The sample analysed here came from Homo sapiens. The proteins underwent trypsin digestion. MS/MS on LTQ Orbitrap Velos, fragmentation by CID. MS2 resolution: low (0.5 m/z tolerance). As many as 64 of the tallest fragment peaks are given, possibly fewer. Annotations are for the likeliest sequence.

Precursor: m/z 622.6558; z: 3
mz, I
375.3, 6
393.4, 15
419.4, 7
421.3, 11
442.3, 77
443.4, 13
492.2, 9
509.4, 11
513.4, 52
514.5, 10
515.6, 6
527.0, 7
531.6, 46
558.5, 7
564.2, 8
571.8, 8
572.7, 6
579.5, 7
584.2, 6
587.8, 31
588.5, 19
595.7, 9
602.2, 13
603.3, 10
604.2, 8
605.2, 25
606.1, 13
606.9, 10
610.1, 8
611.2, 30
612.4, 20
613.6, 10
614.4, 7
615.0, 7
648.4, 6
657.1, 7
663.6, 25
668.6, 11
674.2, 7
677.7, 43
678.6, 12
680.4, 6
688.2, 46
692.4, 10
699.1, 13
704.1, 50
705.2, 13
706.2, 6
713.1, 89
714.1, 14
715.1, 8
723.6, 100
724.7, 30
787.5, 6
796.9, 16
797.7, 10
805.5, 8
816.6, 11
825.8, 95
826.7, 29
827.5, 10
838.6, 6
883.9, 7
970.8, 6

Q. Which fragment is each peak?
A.
442.3 → y4
513.4 → y5 +A
419.4 → y8^2 +PQV
531.6 → y10^2 +HS
587.8 → y11^2 +I
688.2 → y13^2 +EA
723.6 → y14^2 +A
796.9 → y15^2 +F
825.8 → y16^2 +G
421.3 → b4
492.2 → b5 +A
692.4 → b7 +EA
805.5 → b8 +I
677.7 → b13^2
713.1 → b14^2 +A
787.5 → b8-H2O
704.1 → b14-H2O^2
443.4 → y4+i
514.5 → y5+i

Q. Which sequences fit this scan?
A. TDGFAEAIHSPQVAGVPR(me) (near certain, 99%)

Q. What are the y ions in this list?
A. y4, y5, y8, y10, y11, y13, y14, y15 and y16.